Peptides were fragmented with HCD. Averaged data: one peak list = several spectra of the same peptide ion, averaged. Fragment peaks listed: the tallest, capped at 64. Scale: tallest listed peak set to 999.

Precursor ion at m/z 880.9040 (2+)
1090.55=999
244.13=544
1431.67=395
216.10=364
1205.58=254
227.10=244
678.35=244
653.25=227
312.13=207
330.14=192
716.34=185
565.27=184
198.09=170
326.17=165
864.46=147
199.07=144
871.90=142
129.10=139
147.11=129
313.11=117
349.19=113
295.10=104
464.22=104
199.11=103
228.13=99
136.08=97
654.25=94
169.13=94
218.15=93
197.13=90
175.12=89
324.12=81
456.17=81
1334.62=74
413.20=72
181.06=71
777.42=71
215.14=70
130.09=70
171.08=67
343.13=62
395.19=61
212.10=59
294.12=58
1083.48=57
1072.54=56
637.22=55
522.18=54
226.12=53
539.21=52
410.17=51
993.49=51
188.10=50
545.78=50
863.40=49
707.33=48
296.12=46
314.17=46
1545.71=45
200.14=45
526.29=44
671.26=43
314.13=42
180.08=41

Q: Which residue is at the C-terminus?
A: Lysine [K].

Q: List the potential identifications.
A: QSNPEDPESVLTDMAK - 0.99

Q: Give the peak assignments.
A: 129.10 y1-H2O, 130.09 y1-NH3, 147.11 y1, 188.10 a2, 197.13 internal-LT-H2O, 198.09 b2-H2O, 199.07 b2-NH3, 199.11 internal-PE-CO, 200.14 y2-H2O, 212.10 internal-NP, 215.14 internal-LT, 216.10 b2, 218.15 y2, 227.10 internal-PE, 296.12 internal-PES-H2O, 312.13 b3-H2O, 313.11 b3-NH3, 314.13 internal-PES, 330.14 b3, 349.19 y3, 410.17 b4-NH3, 413.20 internal-PESV, 456.17 internal-NPED, 464.22 y4, 526.29 internal-PESVL, 539.21 b5-NH3, 545.78 y10 2+, 565.27 y5, 653.25 b6-H2O, 654.25 b6-H2O iso1, 671.26 b6, 678.35 y6, 707.33 y13-H2O 2+, 716.34 y13 2+, 777.42 y7, 864.46 y8, 871.90 precursor-H2O 2+, 993.49 y9, 1072.54 y10-H2O, 1090.55 y10, 1205.58 y11, 1334.62 y12, 1431.67 y13, 1545.71 y14

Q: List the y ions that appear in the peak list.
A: y1, y2, y3, y4, y5, y6, y7, y8, y9, y10, y11, y12, y13 and y14.

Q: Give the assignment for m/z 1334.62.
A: You are looking at y12 at m/z 1334.62, which corresponds to the last 12 residues (EDPESVLTDMAK), charge 1+.

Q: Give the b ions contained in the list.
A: b2, b3 and b6.

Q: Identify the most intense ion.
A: At m/z 1090.55 the ion is y10, which denotes the last 10 residues (PESVLTDMAK), charge 1+.